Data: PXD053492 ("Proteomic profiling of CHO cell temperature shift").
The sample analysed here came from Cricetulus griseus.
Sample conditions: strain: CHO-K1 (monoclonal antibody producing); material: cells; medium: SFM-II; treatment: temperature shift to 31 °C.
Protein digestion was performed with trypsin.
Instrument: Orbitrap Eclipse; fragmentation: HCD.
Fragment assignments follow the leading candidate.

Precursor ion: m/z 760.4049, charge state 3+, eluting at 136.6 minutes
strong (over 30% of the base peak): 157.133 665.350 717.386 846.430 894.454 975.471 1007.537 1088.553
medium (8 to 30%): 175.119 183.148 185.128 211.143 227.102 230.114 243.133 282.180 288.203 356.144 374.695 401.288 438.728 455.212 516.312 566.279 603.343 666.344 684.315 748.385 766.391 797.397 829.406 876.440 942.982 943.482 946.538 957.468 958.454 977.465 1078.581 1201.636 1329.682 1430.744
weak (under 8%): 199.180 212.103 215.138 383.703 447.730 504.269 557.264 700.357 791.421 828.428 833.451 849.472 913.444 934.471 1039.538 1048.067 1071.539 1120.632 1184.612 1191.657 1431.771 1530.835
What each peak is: y1 (175.12) | y2 (288.20) | y3 (401.29) | y4 (516.31) | y5 (603.34) | y6 (717.39) | y7 (846.43) | y8 (975.47) | y9 (1088.55) | y10 (1201.64) | y11 (1329.68) | y11²⁺ (665.35) | y12 (1430.74) | y15²⁺ (894.45) | y16²⁺ (942.98) | b2 (185.13) | b3 (282.18) | b8 (849.47) | b10 (1078.58) | b11 (1191.66) | y6-NH3 (700.36) | y7-H2O (828.43) | y7-NH3 (829.41) | y8-H2O (957.47) | y8-NH3 (958.45) | y9-NH3 (1071.54) | y10-NH3 (1184.61) | y16-NH3²⁺ (934.47) | y18-NH3²⁺ (1039.54) | a2 (157.13) | internal IP-CO (183.15) | internal IP (211.14) | internal TQ-H2O (212.10) | internal LE-CO (215.14) | internal PE (227.10) | internal TQ (230.11) | internal LE (243.13) | internal PEE (356.14) | internal PEEV (455.21) | internal PLPEE (566.28) | internal PEEVTQ (684.32) | y16²⁺ 13C (943.48)
Top candidate: AIPLPEEVTQILEENSDLIR
How sure: 99%
Modifications: none | Monoisotopic mass: 2278.2056 Da | Bond coverage: 16 of 19 | Residues the ladder does not order: A1-I2, E6-V8